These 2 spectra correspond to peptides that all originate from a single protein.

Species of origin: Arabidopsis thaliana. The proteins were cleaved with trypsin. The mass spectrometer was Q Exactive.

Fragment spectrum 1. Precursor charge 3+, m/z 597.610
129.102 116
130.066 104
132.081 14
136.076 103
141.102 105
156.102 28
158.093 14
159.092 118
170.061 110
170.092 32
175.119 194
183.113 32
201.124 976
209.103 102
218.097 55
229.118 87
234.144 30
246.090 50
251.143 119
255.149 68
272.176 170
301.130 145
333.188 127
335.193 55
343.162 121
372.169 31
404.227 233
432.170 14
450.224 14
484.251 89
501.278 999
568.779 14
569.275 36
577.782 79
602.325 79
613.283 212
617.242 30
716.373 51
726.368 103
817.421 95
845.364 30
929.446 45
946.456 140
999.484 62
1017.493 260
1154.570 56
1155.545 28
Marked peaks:
* 136.08 = imm. Y
* 158.09 = y1-NH3
* 175.12 = y1
* 201.12 = a2
* 209.10 = HA internal
* 218.10 = NM-CO internal
* 229.12 = b2
* 246.09 = NM internal
* 251.14 = y5^2+
* 301.13 = YH internal
* 333.19 = y3
* 343.16 = b3
* 372.17 = YHA internal
* 404.23 = y4
* 432.17 = MYH internal
* 484.25 = y5-NH3
* 501.28 = y5
* 568.78 = y11-H2O^2+
* 569.28 = y11-NH3^2+
* 577.78 = y11^2+
* 602.33 = y6
* 716.37 = y7
* 817.42 = y8
* 845.36 = b7
* 946.46 = y9
* 999.48 = y10-H2O
* 1017.49 = y10
* 1154.57 = y11
Peptide call: DLNMYHAETNTPASAR - firm, 99%

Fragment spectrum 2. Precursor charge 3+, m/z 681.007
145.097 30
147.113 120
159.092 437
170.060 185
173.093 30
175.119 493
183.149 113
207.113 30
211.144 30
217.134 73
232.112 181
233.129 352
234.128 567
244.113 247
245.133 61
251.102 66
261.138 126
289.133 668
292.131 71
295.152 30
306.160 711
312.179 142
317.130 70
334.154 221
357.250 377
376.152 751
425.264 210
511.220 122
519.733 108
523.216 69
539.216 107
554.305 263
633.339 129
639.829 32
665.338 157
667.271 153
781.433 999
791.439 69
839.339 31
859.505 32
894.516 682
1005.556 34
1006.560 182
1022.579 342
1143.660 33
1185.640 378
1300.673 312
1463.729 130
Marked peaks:
* 159.09 = imm. W
* 175.12 = y1
* 292.13 = YQ internal
* 295.15 = y2-NH3
* 306.16 = a2
* 312.18 = y2
* 334.15 = b2
* 376.15 = PYD internal
* 425.26 = y3
* 523.22 = FPYD internal
* 539.22 = PYDY internal
* 554.31 = y4
* 665.34 = y5-NH3
* 667.27 = PYDYQ internal
* 781.43 = y6
* 894.52 = y7
* 1005.56 = y8-NH3
* 1022.58 = y8
* 1185.64 = y9
* 1300.67 = y10
* 1463.73 = y11
Peptide call: WFFPYDYQIVQEIHR - firm, 99%

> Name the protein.
Phospholipid-transporting ATPase 3 (ALA3, Q9XIE6).

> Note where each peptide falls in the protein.
DLNMYHAETNTPASAR (381-396), WFFPYDYQIVQEIHR (1118-1132).

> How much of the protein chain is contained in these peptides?
In residues: 31 of 1213, or 3%.